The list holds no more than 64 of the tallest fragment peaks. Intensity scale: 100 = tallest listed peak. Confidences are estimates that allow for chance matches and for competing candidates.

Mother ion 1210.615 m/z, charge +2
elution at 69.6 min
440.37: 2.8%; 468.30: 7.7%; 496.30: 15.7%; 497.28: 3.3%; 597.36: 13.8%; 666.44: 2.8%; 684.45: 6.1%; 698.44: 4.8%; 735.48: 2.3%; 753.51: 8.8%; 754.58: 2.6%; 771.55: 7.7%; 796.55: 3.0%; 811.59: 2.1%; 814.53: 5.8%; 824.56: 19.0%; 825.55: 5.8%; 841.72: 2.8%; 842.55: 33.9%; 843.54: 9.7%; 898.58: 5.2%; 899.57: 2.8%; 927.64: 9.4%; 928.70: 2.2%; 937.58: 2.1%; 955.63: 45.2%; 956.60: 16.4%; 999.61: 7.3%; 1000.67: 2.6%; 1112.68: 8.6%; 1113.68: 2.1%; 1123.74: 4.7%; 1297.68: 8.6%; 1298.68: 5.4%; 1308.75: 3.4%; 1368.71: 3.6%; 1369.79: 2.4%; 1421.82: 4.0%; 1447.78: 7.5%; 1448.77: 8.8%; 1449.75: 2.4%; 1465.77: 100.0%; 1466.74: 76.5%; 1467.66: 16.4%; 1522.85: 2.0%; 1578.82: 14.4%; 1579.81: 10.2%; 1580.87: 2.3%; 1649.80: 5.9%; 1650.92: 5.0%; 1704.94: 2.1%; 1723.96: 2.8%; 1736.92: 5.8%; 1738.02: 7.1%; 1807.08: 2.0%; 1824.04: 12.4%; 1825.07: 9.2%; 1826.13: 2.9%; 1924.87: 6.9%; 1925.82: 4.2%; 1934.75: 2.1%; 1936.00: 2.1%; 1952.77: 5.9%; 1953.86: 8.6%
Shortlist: {"(+304.21)-YESSALPAGQLTSLSDYASR": "99%"}
Modified residues: an iTRAQ 8-plex tag on the N-terminus; Explained intensity: 91%; Measured neutral mass: 2419.215 Da; Order taken from the database: G9-Q10, S15-D16, Y17-R20
Explained peaks: {"1465.77": "y14", "1466.74": "y14 M+1", "955.63": "b6", "842.55": "b5", "824.56": "b5-H2O", "956.60": "b6 M+1", "496.30": "y4", "1578.82": "y15", "597.36": "b2", "1824.04": "y18", "1579.81": "y15 M+1", "843.54": "b5 M+1", "927.64": "a6", "1825.07": "y18 M+1", "753.51": "b4-H2O", "1448.77": "y14-NH3", "1297.68": "y12", "1112.68": "y10", "468.30": "b1", "771.55": "b4", "1447.78": "y14-H2O", "999.61": "y9", "1738.02": "y17 M+1", "1924.87": "b16", "684.45": "b3", "1649.80": "y16", "1736.92": "y17", "814.53": "a5", "1298.68": "y12 M+1", "898.58": "y8", "1650.92": "y16 M+1", "698.44": "y6", "1123.74": "b8", "1925.82": "b16 M+1", "1421.82": "b11", "1368.71": "y13", "1308.75": "b10", "497.28": "y4 M+1", "666.44": "b3-H2O", "440.37": "a1", "899.57": "y8 M+1", "754.58": "b4-H2O M+1", "1000.67": "y9 M+1", "1369.79": "y13 M+1", "1449.75": "y14-NH3 M+1", "811.59": "y7", "1704.94": "b14-H2O", "937.58": "b6-H2O", "1113.68": "y10 M+1", "1936.00": "y19-NH3", "1522.85": "b12", "1807.08": "y18-NH3"}

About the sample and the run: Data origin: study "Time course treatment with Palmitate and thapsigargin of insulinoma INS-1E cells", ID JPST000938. The sample derives from Rattus rattus. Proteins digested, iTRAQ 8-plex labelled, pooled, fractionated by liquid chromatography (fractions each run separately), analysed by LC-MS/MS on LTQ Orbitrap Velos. Sample details: material: INS-1E insulinoma cells; strain: INS-1E. The protease used was trypsin. Mass spectrometer LTQ Orbitrap Velos, fragmentation CID. Fragment tolerance: 0.5 m/z.